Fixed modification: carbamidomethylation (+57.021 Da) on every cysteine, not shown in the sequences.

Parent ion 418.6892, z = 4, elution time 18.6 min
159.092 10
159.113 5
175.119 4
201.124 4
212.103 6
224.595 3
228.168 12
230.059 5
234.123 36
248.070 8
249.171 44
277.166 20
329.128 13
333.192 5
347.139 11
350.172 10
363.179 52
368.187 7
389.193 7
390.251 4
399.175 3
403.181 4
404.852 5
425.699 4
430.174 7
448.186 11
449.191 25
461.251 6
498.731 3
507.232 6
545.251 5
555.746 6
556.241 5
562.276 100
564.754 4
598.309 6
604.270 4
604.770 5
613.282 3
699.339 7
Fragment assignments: 333.192 is y2; 461.251 is y4; 598.309 is y5; 368.187 is y6++; 425.699 is y7++; 507.232 is y8++; 248.070 is b2; 347.139 is b3; 448.186 is b4; 555.746 is y9-NH3++; 604.270 is y10-NH3++; 230.059 is b2-H2O; 329.128 is b3-H2O; 430.174 is b4-H2O; 403.181 is internal HHGA; 159.092 is immonium W; 604.770 is y10-NH3++ isotope
Interpretation: CSVTPNYDHHGAWK (99%)
Formula: C73H102N22O22S | Precursor error: +1.0 ppm | Explained intensity: 24% | Cleavages seen: 9 of 13 | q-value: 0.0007

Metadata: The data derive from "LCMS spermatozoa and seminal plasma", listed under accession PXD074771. The sample was sourced from Equus caballus. The digesting enzyme was trypsin. Which instrument and fragmentation? Q Exactive HF and HCD.